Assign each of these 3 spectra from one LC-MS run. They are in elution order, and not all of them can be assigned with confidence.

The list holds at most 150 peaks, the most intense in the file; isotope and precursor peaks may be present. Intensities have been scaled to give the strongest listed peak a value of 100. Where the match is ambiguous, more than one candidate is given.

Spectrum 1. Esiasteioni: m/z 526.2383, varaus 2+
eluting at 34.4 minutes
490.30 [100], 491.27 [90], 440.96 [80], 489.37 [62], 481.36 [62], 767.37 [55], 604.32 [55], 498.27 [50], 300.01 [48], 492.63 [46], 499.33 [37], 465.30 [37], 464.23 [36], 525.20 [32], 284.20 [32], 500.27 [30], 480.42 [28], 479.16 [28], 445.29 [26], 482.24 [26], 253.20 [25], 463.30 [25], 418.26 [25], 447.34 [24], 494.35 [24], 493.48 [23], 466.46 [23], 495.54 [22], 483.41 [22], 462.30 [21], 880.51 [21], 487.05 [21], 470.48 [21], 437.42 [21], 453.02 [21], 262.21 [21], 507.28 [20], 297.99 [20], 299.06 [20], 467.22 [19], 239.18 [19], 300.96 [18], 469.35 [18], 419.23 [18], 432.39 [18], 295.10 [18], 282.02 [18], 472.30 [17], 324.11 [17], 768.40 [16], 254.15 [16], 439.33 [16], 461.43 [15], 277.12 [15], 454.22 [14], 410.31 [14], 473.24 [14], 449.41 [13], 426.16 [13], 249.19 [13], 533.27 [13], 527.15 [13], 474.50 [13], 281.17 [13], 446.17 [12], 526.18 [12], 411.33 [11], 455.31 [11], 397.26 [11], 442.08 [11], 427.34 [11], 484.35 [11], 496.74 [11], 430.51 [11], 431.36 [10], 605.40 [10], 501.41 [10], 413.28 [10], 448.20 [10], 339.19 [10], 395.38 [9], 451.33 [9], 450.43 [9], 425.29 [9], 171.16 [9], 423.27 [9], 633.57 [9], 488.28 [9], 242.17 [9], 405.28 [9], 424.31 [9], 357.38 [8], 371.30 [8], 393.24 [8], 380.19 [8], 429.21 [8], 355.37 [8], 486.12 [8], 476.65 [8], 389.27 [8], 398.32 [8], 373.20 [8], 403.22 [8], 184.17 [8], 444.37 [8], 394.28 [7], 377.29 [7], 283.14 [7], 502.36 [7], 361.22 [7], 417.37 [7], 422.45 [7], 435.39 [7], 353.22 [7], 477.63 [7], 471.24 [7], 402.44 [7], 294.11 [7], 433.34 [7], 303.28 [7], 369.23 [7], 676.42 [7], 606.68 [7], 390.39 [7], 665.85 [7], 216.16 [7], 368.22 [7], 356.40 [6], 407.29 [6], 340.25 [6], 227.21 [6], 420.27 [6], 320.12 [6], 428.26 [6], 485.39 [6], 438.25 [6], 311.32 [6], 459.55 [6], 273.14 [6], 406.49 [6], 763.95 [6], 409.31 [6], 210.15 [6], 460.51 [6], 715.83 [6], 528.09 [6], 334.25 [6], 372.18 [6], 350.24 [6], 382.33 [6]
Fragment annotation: 418.26 = y2 +Y[+79.9663]R; 533.27 = y3 +D; 604.32 = y4 +A; 767.37 = y5 +Y; 880.51 = y6 +L; 440.96 = y6^2; 490.30 = y7^2 +V; 171.16 = b2 +AV; 284.20 = b3 +L; 447.34 = b4 +Y; 448.20 = b4 13C; 605.40 = y4 13C; 768.40 = y5 13C
Call: AVLYADY[+79.9663]R selected as M+1
Estimated confidence: confident
Mods: phosphorylation on Y7
Chemical formula: C45H68N11O16P
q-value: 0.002
Residues the ladder does not order: Y7-R8

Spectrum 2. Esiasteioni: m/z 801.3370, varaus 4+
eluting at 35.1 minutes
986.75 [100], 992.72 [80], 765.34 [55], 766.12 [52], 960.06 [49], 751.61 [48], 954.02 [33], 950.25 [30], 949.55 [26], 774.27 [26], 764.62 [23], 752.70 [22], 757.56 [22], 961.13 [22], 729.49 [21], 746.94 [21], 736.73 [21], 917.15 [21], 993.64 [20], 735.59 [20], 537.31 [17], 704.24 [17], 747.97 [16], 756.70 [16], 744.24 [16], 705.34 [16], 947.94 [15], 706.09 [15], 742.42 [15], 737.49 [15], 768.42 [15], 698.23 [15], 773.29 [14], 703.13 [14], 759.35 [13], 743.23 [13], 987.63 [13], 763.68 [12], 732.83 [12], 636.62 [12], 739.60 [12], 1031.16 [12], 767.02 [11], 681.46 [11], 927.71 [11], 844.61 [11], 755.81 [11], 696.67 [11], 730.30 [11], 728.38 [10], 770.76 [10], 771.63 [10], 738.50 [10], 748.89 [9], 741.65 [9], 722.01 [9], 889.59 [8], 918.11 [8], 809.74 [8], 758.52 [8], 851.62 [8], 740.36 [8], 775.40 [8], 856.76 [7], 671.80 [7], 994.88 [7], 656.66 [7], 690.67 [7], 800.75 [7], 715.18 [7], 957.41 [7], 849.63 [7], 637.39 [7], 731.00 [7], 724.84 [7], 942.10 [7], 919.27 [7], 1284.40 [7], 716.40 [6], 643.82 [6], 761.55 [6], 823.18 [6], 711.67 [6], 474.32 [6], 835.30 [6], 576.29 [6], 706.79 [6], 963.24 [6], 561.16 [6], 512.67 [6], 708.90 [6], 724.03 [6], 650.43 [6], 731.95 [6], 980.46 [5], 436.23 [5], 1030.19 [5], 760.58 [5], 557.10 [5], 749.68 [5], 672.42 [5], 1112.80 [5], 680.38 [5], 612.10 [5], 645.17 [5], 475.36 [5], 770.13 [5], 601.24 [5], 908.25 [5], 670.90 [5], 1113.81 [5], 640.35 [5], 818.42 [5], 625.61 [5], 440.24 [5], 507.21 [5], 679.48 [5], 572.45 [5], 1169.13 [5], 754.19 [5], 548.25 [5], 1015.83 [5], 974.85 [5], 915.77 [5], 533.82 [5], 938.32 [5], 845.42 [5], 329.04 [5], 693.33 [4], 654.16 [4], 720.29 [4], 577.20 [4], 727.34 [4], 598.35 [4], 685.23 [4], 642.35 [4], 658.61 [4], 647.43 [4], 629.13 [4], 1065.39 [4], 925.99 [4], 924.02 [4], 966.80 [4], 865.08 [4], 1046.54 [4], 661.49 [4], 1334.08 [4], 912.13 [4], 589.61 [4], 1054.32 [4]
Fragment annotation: none
Call: no peptide assigned

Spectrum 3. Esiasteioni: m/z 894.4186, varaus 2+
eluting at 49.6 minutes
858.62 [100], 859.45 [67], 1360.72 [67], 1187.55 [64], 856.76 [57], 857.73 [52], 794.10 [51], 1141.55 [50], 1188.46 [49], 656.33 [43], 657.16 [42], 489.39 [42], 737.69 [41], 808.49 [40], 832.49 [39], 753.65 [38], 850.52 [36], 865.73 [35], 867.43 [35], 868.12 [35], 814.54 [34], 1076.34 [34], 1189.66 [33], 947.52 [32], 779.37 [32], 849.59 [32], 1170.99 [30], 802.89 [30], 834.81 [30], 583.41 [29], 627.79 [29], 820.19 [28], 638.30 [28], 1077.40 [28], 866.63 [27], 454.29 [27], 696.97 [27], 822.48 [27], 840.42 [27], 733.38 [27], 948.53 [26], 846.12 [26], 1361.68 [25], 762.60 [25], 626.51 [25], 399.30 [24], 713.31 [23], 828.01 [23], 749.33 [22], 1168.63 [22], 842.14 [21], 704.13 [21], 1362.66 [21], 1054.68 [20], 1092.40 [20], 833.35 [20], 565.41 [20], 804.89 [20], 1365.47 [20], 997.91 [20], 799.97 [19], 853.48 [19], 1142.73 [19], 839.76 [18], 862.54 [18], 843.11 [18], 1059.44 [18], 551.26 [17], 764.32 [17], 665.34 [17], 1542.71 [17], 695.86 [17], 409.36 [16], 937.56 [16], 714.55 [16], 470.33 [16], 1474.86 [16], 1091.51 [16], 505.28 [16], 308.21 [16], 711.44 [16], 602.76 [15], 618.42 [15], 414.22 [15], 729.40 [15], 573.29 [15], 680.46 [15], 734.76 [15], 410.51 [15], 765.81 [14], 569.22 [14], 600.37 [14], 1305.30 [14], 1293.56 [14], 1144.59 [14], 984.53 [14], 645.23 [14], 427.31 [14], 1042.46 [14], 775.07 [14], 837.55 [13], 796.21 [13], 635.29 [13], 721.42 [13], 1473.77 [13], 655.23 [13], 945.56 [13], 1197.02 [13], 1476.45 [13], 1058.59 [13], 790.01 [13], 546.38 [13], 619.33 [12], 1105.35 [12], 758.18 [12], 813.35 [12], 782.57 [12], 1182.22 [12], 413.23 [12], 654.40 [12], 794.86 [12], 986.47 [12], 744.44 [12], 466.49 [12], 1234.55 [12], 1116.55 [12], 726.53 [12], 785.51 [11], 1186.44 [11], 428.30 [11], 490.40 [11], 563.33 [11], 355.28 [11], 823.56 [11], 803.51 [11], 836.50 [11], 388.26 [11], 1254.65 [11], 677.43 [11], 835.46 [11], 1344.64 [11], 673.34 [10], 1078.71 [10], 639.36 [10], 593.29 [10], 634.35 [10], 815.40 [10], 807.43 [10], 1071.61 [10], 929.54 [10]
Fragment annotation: 489.39 = y3 +Y[+79.9663]VK; 618.42 = y4 +E; 733.38 = y5 +D; 832.49 = y6 +V; 947.52 = y7 +D; 1076.34 = y8 +E; 1360.72 = y11 +GVQ; 1473.77 = y12 +L; 737.69 = y12^2; 794.10 = y13^2 +L; 427.31 = b4; 583.41 = b6 +GV; 711.44 = b7 +Q; 1054.68 = b10 +EDV; 600.37 = y4-H2O; 929.54 = y7-H2O; 409.36 = b4-H2O; 466.49 = b5-H2O; 565.41 = b6-H2O; 937.56 = b9-H2O; 490.40 = y3 13C; 833.35 = y6 13C; 1077.40 = y8 13C; 1361.68 = y11 13C
Call: EALLGVQEDVDEY[+79.9663]VK selected as M+1
Estimated confidence: confident
Mods: phosphorylation on Y13
Chemical formula: C75H120N17O31P
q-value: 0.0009
Residues the ladder does not order: E1-A2, G5-V6, Y13-K15

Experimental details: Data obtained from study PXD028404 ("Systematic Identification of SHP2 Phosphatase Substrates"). In terms of species, the sample is from Homo sapiens. The study identifies direct substrates of the tyrosine phosphatase SHP2 (PTPN11) by combining three phosphoproteomic experiments in SHP2-knockout HEK293 cells re-expressing wild-type or substrate-trapping (C459S/D425A) SHP2 after EGF stimulation. The experiments are pull-down of the trapping mutant complex, global phosphotyrosine profiling, and an in vitro dephosphorylation assay of vanadate-released trapped substrates. DOK1 pull-downs were used for validation. Sample conditions: strain: HEK293 SHP2 knockout; material: cells; genotype: wild-type SHP2; treatment: EGF; extract: global, PT66 phosphotyrosine antibody and PolyMAC enrichment. Cleavage enzyme: trypsin. Fragment spectra were generated by CID and measured on LTQ Orbitrap Velos. Expect fragment mass errors of up to 0.5 m/z.